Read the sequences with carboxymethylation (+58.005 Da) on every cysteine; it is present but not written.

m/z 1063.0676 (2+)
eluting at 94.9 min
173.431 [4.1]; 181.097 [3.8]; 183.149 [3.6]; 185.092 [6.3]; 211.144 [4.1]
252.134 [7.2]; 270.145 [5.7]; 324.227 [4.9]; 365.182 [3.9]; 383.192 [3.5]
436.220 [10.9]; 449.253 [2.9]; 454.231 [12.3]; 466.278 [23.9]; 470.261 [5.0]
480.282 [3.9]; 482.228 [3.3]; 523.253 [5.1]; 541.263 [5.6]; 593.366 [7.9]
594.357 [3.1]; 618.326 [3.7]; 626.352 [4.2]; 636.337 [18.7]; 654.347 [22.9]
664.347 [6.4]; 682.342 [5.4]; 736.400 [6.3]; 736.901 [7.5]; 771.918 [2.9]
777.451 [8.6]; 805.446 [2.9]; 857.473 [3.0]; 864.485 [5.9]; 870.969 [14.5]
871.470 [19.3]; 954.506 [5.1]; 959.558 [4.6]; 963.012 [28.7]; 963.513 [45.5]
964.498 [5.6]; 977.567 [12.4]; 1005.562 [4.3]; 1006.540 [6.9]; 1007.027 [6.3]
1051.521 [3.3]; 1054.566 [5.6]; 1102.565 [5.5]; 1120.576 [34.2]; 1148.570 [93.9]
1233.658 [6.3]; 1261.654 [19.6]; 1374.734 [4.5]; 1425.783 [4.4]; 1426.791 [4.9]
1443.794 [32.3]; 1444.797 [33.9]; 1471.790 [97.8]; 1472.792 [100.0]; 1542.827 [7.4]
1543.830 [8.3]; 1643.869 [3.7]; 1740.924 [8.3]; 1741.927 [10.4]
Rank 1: LSPSPTAPILPSGPS(+27.99)TQPPPR
Certainty: 55%
Lower-ranked matches: LSPSPTAPILPSGPST(+27.99)QPPPR (25%)
Observed mass: 2124.121 Da
Fragment assignments under the best match:
m/z 183.149: int PI-CO
m/z 185.092: int SP
m/z 211.144: int PI
m/z 252.134: int PTA-H2O
m/z 270.145: int PTA
m/z 324.227: int PIL
m/z 383.192: int PSPT
m/z 449.253: y4-NH3
m/z 454.231: int PSPTA
m/z 466.278: y4
m/z 480.282: int PTAPI
m/z 593.366: int PTAPIL
m/z 626.352: a7
m/z 636.337: b7-H2O
m/z 654.347: b7
m/z 736.400: y14 2+
m/z 736.901: y14 2+ isotope
m/z 771.918: y15 2+
m/z 864.485: b9
m/z 870.969: y17 2+
m/z 871.470: y17 2+ isotope
m/z 954.506: y19-NH3 2+
m/z 959.558: b10-H2O
m/z 963.012: y19 2+
m/z 963.513: y19 2+ isotope
m/z 977.567: b10
m/z 1051.521: y10
m/z 1054.566: precursor-NH3 2+
m/z 1148.570: y11
m/z 1261.654: y12
m/z 1374.734: y13
m/z 1471.790: y14
m/z 1472.792: y14 isotope
m/z 1542.827: y15
m/z 1543.830: y15 isotope
m/z 1643.869: y16
m/z 1740.924: y17
m/z 1741.927: y17 isotope

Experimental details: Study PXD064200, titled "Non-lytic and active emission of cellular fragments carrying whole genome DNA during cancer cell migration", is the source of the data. This sample is of Mus musculus origin. Enzyme: trypsin. Tandem mass spectra were obtained on Orbitrap Fusion.